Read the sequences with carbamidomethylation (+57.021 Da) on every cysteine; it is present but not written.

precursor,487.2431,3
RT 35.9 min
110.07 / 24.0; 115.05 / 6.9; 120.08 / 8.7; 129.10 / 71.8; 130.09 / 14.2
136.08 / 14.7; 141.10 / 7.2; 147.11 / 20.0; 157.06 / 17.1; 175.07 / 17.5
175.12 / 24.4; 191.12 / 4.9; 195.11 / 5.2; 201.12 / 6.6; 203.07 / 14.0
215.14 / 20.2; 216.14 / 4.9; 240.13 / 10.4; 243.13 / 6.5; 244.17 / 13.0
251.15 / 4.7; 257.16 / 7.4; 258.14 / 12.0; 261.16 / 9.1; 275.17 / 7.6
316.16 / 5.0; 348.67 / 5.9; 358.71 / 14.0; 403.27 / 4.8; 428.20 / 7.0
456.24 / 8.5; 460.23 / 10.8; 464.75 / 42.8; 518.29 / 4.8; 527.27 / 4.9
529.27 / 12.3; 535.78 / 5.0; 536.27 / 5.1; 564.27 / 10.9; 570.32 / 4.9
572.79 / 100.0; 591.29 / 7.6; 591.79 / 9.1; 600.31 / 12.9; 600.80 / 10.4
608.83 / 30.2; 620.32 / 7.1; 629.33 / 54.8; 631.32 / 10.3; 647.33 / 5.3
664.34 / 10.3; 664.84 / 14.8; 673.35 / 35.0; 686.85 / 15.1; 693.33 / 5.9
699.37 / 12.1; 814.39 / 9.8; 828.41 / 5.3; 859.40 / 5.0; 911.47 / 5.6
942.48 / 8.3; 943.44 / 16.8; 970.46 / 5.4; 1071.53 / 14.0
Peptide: SDISEPDREQKR
Match probability: 99%
Theoretical neutral mass: 1458.7063 Da
Mass error: +0.8 ppm
Cleavages seen: 8 of 11
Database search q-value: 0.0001
Taxon: Mus musculus
Stretches of unproven order: P6-D7, R8-E9, Q10-K11
Ion assignments:
175.12: y1+
216.14: y3++
358.71: y5++
464.75: y7++
529.27: y8++
572.79: y9++
629.33: y10++
686.85: y11++
203.07: b2+
911.47: y7-NH3+
456.24: y7-NH3++
564.27: y9-NH3++
620.32: y10-H2O++
175.07: a2+

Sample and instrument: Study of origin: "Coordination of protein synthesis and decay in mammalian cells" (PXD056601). The specimen is from Mus musculus. The study asks how changes in global protein synthesis rates alter protein degradation and dilution rates in mammalian cells. It combines live-cell imaging and modelling with label-free proteomics of mouse fibroblasts (NIH/3T3) and mouse embryonic stem cells (CGR8) treated with cycloheximide or DMSO vehicle. The enzyme used for digestion was trypsin. Instrument: Orbitrap Exploris 480; fragmentation: HCD.